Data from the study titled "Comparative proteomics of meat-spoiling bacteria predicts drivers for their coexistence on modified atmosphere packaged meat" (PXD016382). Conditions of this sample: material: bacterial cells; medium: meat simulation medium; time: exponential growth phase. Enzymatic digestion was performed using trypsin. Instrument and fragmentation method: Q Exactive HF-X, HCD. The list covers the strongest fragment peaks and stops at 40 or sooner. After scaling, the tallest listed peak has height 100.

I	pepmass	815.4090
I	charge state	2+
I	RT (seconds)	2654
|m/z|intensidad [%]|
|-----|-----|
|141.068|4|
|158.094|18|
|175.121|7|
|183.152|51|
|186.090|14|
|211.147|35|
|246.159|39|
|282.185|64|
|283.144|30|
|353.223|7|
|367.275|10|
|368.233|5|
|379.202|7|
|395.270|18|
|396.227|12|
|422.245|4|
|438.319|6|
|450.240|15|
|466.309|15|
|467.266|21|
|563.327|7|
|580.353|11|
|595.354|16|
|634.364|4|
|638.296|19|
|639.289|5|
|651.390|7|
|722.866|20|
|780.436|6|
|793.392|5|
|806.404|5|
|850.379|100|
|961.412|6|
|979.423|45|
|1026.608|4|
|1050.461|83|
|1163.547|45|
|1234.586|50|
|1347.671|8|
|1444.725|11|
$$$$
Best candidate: NAPIALAEPDNYDAR (confidence 0.99)
Chemical formula: C70H108N20O25
Monoisotopic mass: 1628.7794 Da
Error: +14.7 ppm
Matched intensity: 95%
Bond coverage: 10 of 14
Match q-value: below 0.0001
Precursor neutral mass: 1628.803 Da
Order not fixed by the main ion series: N1-A2, P9-D10, N11-D13
Assignments:
ion	m/z
a2	158.094
y1	175.121
internal PI-CO	183.152
b2	186.090
internal PI	211.147
y2	246.159
internal API	282.185
b3	283.144
internal APIA	353.223
a4	368.233
b4-NH3	379.202
internal PIAL	395.270
b4	396.227
b5-NH3	450.240
internal PIALA	466.309
b5	467.266
b6-NH3	563.327
b6	580.353
internal PIALAE	595.354
b7-NH3	634.364
y5	638.296
b7	651.390
y13^2+	722.866
b8	780.436
p-H2O^2+	806.404
y7	850.379
y8-H2O	961.412
y8	979.423
y9	1050.461
y10	1163.547
y11	1234.586
y12	1347.671
y13	1444.725